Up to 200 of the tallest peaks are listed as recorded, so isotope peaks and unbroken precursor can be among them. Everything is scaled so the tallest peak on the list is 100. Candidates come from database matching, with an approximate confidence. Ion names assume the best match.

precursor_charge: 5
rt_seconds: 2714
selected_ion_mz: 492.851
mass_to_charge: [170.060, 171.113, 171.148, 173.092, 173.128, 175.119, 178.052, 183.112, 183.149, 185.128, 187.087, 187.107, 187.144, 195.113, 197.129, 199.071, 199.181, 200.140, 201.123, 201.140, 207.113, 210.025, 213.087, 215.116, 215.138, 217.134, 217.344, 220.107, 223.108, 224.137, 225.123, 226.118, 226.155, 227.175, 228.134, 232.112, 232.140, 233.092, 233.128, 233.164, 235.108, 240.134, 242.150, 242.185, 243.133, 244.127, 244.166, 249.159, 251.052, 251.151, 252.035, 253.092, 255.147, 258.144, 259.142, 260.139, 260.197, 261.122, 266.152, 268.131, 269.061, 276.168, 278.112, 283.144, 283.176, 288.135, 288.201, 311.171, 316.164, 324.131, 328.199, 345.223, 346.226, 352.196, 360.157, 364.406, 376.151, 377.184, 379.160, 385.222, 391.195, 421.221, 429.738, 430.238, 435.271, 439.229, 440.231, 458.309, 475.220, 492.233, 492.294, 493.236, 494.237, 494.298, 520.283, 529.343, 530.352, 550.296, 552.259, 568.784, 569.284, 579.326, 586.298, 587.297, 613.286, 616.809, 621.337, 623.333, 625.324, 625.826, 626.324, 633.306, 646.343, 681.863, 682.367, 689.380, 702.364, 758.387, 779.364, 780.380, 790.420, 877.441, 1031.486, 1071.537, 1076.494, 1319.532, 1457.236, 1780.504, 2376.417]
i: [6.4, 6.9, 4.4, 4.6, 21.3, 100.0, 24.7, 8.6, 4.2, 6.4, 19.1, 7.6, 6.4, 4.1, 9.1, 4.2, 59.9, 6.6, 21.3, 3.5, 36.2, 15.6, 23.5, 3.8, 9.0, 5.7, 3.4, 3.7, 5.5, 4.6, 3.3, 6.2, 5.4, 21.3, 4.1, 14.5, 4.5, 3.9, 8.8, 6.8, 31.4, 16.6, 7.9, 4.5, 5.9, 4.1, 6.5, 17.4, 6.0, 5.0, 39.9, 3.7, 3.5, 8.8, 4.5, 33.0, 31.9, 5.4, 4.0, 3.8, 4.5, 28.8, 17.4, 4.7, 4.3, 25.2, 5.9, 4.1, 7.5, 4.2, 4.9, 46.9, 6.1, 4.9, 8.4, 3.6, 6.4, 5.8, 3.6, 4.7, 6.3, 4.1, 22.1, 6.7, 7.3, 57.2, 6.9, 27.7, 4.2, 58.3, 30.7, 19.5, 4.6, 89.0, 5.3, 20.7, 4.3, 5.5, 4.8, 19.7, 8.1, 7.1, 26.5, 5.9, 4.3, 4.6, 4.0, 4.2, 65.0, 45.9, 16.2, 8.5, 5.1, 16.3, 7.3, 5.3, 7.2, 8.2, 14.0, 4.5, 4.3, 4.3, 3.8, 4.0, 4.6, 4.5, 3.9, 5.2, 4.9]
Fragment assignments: y1 at 175.12, y2 at 288.20, y3 at 345.22, y4 at 458.31, y5 at 529.34, y6 at 689.38, y7 at 790.42, b2 at 235.11, b5 at 520.28, b8 at 877.44, b8^2 at 439.23, b14^2 at 779.36, y3-NH3 at 328.20, b3-H2O at 316.16, a2 at 207.11, internal-GAI at 242.15, y3 isotope at 346.23
Best match: FSVVSDKNHMHFGAITC[+57.0215]ALGIR (99%)
Formula: C108H170N32O30S2
Bond coverage: 11 of 21
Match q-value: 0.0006
Species: Xenopus laevis
Neutral mass: 2459.219 Da
Residues the ladder does not order: F1-S2, V3-S5, D6-N8, H9-A14

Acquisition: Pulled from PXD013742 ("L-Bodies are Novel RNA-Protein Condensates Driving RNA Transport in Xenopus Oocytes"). Organism(s): Xenopus laevis. Sample conditions: material: oocyte lysate, cross-linked, size-exclusion void-volume fractions; time: stage II oocyte. Enzyme used for proteolysis: trypsin. The spectra were recorded on Q Exactive.